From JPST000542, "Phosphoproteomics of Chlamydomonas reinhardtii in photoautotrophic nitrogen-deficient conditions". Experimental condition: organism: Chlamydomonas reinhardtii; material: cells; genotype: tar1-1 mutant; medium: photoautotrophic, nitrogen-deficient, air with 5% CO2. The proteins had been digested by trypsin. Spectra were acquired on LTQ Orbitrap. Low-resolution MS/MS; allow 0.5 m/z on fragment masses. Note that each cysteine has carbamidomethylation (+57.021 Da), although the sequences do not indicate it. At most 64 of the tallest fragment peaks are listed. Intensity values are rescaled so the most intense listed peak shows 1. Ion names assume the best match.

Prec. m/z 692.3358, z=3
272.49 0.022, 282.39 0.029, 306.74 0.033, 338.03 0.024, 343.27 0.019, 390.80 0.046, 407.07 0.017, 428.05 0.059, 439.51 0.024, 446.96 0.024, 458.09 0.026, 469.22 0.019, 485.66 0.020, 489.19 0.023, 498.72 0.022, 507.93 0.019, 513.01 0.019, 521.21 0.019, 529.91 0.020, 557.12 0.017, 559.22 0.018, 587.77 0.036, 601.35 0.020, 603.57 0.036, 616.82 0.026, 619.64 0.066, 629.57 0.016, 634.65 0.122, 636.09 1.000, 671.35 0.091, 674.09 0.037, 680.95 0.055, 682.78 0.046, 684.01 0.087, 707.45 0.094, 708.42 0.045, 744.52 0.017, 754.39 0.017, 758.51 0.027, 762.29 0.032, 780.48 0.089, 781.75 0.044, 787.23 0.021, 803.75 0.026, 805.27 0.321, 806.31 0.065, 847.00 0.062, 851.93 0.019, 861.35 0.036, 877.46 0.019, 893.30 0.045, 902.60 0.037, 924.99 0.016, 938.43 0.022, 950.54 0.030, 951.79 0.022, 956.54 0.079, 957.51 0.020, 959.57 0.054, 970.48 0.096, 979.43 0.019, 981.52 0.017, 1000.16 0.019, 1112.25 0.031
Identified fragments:
- y14 2+, 636.09
- b8, 805.27
- b8-H3PO4, 707.45
- y15 2+, 671.35
- y8, 780.48
- b8 iso1, 806.31
- y8 2+, 390.80
- b8-H3PO4 iso1, 708.42
- y6 2+, 306.74
Shortlist:
1) GTS[+79.9663]PPLTAPPPAGAPAPGGEPR (75%)
2) GT[+79.9663]SPPLTAPPPAGAPAPGGEPR (10%)
3) something unlisted (15%)
Precursor neutral mass: 2073.986 Da